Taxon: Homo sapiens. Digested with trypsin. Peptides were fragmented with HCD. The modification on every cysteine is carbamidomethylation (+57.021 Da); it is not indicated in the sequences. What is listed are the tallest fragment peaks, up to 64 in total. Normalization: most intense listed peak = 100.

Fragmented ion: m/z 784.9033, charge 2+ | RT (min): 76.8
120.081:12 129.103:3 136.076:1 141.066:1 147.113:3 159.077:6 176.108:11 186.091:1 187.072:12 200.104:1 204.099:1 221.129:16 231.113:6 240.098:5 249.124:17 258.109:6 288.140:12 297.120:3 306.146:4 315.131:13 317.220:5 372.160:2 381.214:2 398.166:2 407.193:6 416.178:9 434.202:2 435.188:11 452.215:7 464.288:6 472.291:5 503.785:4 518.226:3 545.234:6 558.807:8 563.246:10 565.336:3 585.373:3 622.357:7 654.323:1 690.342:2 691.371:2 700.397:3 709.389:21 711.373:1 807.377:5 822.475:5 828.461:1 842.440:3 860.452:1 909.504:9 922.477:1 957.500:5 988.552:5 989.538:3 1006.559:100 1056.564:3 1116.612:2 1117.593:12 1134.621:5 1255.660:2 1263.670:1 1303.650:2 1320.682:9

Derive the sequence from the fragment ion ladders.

The 2+ precursor ion, m/z 784.9033, has neutral mass 1567.792 Da.

y ladder from the C-terminus, baseline water + proton = 19.018:
y1 147.113: +128.095 = K
y3 317.220: +170.107 = a gap that fits A + V, or G + L/I (order open)
y4 464.288: +147.068 = F
y5 565.336: +101.048 = T
y6 622.357: +57.021 = G
y7 709.389: +87.032 = S
y8 822.475: +113.086 = L/I
y9 909.504: +87.029 = S
y10 1006.559: +97.055 = P
y11 1134.621: +128.062 = Q
y12 1263.670: +129.049 = E
y13 1320.682: +57.012 = G
From the end of the y ladder to the whole peptide (MH+): 248.12 = a gap that fits F + T (order open)

b series from the N-terminal end, starting value H+ (1.007):
b2 249.124: +248.117 = a gap that fits F + T (order open)
b3 306.146: +57.022 = G
b4 435.188: +129.042 = E
b5 563.246: +128.058 = Q

Putting the steps together: <gap 248.117>GEQPSLSGTF<gap 170.107>K. This is not a full sequence. Leu and Ile weigh the same, so both are written L.

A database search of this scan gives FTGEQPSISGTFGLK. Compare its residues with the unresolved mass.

248.117 = FT (calculated 248.116)
170.107 = GL (calculated 170.106)
The whole peptide comes to 1567.788 Da, against 1567.792 measured.

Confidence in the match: confident, 99%
Fragment ions: 120.081 -> imm F, 129.103 -> y_1-H2O, 141.066 -> TG-H2O internal, 147.113 -> y_1, 159.077 -> TG internal, 187.072 -> GE internal, 221.129 -> a_2, 231.113 -> b_2-H2O, 240.098 -> EQ-H2O internal, 249.124 -> b_2, 258.109 -> EQ internal, 297.120 -> GEQ-H2O internal, 306.146 -> b_3, 315.131 -> GEQ internal, 317.220 -> y_3, 407.193 -> a_4, 416.178 -> TGEQ internal, 435.188 -> b_4, 464.288 -> y_4, 503.785 -> y_10++, 545.234 -> b_5-H2O, 558.807 -> y_11-H2O++, 563.246 -> b_5, 565.336 -> y_5, 622.357 -> y_6, 709.389 -> y_7, 711.373 -> y_14++, 822.475 -> y_8, 909.504 -> y_9, 988.552 -> y_10-H2O, 989.538 -> y_10-NH3, 1006.559 -> y_10, 1116.612 -> y_11-H2O, 1117.593 -> y_11-NH3, 1134.621 -> y_11, 1263.670 -> y_12, 1303.650 -> y_13-NH3, 1320.682 -> y_13